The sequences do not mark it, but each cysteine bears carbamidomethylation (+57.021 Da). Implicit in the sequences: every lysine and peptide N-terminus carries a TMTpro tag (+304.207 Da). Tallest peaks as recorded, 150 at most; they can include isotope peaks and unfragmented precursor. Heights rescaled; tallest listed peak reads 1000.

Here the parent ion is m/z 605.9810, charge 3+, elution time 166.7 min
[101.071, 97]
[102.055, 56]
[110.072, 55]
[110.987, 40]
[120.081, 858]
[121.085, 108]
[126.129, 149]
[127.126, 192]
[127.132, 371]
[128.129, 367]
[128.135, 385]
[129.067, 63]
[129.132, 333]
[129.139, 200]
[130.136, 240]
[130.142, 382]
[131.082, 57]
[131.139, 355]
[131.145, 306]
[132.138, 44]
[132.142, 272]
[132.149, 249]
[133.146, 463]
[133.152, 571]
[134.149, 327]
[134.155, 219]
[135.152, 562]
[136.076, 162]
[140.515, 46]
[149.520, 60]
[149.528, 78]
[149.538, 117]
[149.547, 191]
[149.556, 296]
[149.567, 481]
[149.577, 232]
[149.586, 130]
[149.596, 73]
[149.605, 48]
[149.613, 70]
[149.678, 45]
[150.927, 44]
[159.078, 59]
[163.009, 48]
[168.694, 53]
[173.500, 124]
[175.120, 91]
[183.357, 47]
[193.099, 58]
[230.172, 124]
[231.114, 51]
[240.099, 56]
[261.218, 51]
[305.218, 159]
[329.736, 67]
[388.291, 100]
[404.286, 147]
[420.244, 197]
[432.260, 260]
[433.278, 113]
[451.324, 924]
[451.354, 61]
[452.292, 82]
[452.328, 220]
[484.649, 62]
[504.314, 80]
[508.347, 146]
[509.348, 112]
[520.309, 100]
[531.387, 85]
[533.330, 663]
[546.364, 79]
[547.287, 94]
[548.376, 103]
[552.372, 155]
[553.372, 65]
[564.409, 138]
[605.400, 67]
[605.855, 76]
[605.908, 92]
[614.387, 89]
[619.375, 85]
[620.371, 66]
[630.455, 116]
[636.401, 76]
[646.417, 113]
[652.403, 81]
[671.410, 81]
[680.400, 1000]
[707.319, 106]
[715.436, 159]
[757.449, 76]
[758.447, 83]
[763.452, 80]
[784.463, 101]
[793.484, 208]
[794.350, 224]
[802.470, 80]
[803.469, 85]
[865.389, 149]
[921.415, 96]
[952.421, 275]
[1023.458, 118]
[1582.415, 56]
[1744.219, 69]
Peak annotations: y1 at 175.120, y4 at 432.260, y5 at 547.287, y6 at 707.319, y7 at 794.350, y8 at 865.389, y9 at 952.421, y10 at 1023.458, b1 at 420.244, b2 at 533.330, b3 at 680.400, b4 at 793.484, a3 at 652.403, imm F at 120.081, whole tag at 305.218, tag reporter at 126.129, tag reporter at 127.126, tag reporter at 127.132, tag reporter at 128.129, tag reporter at 128.135, tag reporter at 129.132, tag reporter at 129.139, tag reporter at 130.136, tag reporter at 130.142, tag reporter at 131.139, tag reporter at 131.145, tag reporter at 132.138, tag reporter at 132.142, tag reporter at 132.149, tag reporter at 133.146, tag reporter at 133.152, tag reporter at 134.149, tag reporter at 134.155, tag reporter at 135.152, imm F 13C at 121.085
Best hit: DIFLASASCDGTVR
Confidence in the match: 99%
Other contenders: none
Mods: only the fixed ones | Formula: C71[13C]7H127N19[15N]2O26S | Cleavages seen: 11 of 13 | Taxon: Mus musculus | Order not shown by the fragments: G11-V13

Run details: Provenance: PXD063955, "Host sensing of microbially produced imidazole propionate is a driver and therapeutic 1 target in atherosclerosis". The analysed material came from Mus musculus. The study tests whether the microbial metabolite imidazole propionate (ImP) drives atherosclerosis through the imidazoline-1 receptor in myeloid cells. Mouse bone marrow-derived macrophages and embryonic fibroblasts were treated in vitro with or without ImP (10 µM), with or without the receptor antagonist AGN192403, for 3 h, then analysed by proteomics and phosphoproteomics. Protease for the digest: trypsin. The mass spectrometer used was Orbitrap Fusion, with HCD as the fragmentation method.